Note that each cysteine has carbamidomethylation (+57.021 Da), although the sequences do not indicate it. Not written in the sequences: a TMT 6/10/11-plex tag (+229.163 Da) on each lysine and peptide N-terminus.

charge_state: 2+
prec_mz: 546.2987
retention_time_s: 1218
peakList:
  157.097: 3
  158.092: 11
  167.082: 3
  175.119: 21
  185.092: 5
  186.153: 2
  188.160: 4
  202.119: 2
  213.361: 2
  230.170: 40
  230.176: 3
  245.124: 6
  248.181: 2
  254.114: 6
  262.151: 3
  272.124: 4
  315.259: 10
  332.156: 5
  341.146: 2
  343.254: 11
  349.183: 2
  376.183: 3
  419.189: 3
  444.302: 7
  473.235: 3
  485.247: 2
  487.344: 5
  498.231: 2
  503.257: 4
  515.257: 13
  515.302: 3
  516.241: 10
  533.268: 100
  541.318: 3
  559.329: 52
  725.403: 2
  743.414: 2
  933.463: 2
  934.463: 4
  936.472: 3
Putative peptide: ITDPSSSR - 0.99
Elemental formula: C42[13C]4H79N12[15N]O17; Intensity explained: 87%; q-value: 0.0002; Measured neutral mass: 1090.583 Da; Stretches of unproven order: P4-S5
Peak assignments: [(533.268, "y5"), (559.329, "b3"), (230.170, "cleaved tag"), (175.119, "y1"), (515.257, "y5-H2O"), (343.254, "b1"), (158.092, "y1-NH3"), (315.259, "a1"), (516.241, "y5-NH3"), (444.302, "b2"), (245.124, "y2-NH3"), (254.114, "int(PSS-H2O)"), (185.092, "int(PS)"), (332.156, "y3-NH3"), (272.124, "int(PSS)"), (262.151, "y2"), (157.097, "int(PS-CO)"), (419.189, "y4-NH3"), (541.318, "b3-H2O"), (167.082, "int(PS-H2O)"), (743.414, "b5"), (349.183, "y3"), (725.403, "b5-H2O")]

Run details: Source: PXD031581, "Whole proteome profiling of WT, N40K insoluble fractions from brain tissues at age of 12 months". Taxonomy: Mus musculus. The sample: run type: fraction series; material: hippocampus; time: 12 months of age; extract: RIPA-insoluble fraction (8 M urea, 2% SDS); tmt mix: wild type and N40K transgenic; fraction: 36. Protease for the digest: trypsin. Tandem mass spectra were obtained on Q Exactive HF by means of HCD fragmentation.